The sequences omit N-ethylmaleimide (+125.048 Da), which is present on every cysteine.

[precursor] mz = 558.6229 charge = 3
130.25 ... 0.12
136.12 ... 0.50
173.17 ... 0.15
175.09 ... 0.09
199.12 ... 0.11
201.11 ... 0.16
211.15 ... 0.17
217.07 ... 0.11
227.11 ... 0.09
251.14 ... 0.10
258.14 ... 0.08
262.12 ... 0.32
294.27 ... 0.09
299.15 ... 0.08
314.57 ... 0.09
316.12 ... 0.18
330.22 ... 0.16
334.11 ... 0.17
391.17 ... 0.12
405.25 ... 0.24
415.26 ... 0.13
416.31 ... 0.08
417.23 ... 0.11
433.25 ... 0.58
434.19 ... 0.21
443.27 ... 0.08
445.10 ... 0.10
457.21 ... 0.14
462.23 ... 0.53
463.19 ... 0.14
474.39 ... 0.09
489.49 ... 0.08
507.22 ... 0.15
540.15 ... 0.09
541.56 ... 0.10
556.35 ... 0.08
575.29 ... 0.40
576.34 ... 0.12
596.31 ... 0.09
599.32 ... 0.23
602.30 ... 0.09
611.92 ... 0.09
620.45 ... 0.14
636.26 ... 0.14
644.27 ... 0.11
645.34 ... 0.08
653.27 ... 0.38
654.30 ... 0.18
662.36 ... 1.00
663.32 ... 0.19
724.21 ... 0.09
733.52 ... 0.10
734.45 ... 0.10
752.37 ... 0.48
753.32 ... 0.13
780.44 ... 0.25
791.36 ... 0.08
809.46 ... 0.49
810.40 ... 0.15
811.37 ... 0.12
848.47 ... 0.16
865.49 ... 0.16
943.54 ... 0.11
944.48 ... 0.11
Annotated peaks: y1 +R = 175.09, y2 +S = 262.12, y3 +E = 391.17, y4 +A = 462.23, y5 +L = 575.29, y6 +S = 662.36, y7 +F = 809.46, b2 +[Acetyl]-QY = 334.11, b4 +VY = 596.31, b5 +G = 653.27, b7 +VL = 865.49, b8++ +F = 507.22, y7-H2O = 791.36, b2-H2O = 316.12, b5-NH3 = 636.26, a3 or y7++ = 405.25, b3 or b7++ = 433.25, b6 or y13++ = 752.37, Imm-Y = 136.12, y4 13C = 463.19, y5 13C = 576.34, b5 13C = 654.30, y6 13C = 663.32, y7 13C = 810.40
ID: [Acetyl]-QYVYGVLFSLAESR (prob. 0.85)
Modified residues: acetylation on the N-terminus; Precursor error: +0.5 ppm; Intensity explained: 59%; Backbone bonds with an ion: 10 of 13; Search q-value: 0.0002

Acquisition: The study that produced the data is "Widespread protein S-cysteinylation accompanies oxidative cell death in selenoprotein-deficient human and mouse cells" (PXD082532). The study covers Homo sapiens and Mus musculus. Proteins were proteolysed with trypsin. How were the spectra acquired? On Orbitrap Fusion Lumos, using HCD. Low-resolution MS/MS; allow 0.5 m/z on fragment masses.